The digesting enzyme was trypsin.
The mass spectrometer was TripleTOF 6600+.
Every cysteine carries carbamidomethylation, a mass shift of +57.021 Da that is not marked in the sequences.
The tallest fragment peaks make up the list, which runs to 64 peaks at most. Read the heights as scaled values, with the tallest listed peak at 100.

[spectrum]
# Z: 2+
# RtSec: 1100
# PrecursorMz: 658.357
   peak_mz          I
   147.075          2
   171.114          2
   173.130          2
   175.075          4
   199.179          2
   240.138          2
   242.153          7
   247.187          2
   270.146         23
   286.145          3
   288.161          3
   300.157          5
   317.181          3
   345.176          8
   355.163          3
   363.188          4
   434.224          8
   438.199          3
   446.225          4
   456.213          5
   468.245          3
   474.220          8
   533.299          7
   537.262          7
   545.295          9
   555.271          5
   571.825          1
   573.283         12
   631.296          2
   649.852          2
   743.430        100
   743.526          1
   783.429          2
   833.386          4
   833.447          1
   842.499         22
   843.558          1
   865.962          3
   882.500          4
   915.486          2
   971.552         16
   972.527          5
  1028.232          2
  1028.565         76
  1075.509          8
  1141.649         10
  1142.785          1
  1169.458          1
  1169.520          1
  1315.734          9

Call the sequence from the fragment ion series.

The precursor has m/z 658.357 and charge 2+, which gives a neutral mass of 1314.699 Da.

y ions: C-terminus first, starting mass water plus a proton (19.018):
y? 363.188: +344.170 = a gap, not read here
y? 434.224: +71.036 = A
y? 533.299: +99.075 = V
y? 743.430: +210.131 = possibly L/I + P
y? 842.499: +99.069 = V
y? 971.552: +129.053 = E
y? 1028.565: +57.013 = G
y? 1141.649: +113.084 = L/I
The last y ion falls 174.06 short of MH+, which corresponds to a mass that would fit S + S

b ions in order from the N-terminus, measured from a proton (1.007):
b2 175.075: +174.068 = a mass that would fit S + S
b4 345.176: +170.101 = possibly A + V, or G + L/I
b5 474.220: +129.044 = E
b6 573.283: +99.063 = V
b8 783.429: +210.146 = possibly L/I + P
b9 882.500: +99.071 = V

Result: <gap 174.068>LGEV<gap 210.146>VA<gap 344.170>, incomplete where a mass is shown. Each L may be isoleucine.

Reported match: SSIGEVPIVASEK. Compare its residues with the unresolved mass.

The gap of 174.068 is SS, calculated 174.064.
The gap of 210.146 is PI, calculated 210.137.
The gap of 344.170 is SEK, calculated 344.170.
Whole peptide: calculated 1314.703 Da, measured 1314.699.

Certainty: almost certain
Assigned peaks: 363.188 y3; 434.224 y4; 533.299 y5; 743.430 y7; 842.499 y8; 971.552 y9; 1028.565 y10; 1141.649 y11; 175.075 b2; 345.176 b4; 474.220 b5; 573.283 b6; 783.429 b8; 882.500 b9; 270.146 b3-H2O; 456.213 b5-H2O; 555.271 b6-H2O; 147.075 a2; 317.181 a4; 446.225 a5; 545.295 a6; 649.852 parent-NH3++; 171.114 int. IG; 300.157 int. IGE